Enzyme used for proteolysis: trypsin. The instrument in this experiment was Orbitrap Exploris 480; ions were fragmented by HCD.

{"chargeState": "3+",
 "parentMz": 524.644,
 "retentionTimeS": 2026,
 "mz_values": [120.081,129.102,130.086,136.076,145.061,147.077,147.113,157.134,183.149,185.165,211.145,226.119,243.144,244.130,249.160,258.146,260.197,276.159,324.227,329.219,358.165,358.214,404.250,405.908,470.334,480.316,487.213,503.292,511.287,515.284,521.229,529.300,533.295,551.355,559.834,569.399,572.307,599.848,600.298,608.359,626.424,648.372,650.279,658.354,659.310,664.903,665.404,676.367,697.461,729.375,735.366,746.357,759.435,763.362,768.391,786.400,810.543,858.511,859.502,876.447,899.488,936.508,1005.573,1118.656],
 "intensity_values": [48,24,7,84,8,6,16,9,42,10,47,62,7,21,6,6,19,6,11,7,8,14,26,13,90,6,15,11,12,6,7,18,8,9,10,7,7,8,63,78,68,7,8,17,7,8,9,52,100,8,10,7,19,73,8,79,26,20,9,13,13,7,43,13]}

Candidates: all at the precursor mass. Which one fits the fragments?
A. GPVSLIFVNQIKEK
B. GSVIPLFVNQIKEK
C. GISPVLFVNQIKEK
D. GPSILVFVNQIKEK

B
Matches among the b and y ions: 9 for A, 13 for B, 10 for C and 7 for D.

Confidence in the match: high, 99%
Marked peaks: y10++ (608.359) | b3-H2O (226.119) | Imm-F (120.081) | y8 (1005.573) | y3 (404.250) | y1-H2O (129.102) | b3 (244.130) | y7 (858.511) | y6 (759.435) | y1 (147.113) | int PLF (358.214) | y9 (1118.656) | y8++ (503.292) | int IPL (324.227) | y9++ (559.834) | y11++ isotope (665.404) | y11++ (664.903) | b2 (145.061) | y10-NH3++ (599.848) | y1-NH3 (130.086) | y2 (276.159) | y2-H2O (258.146)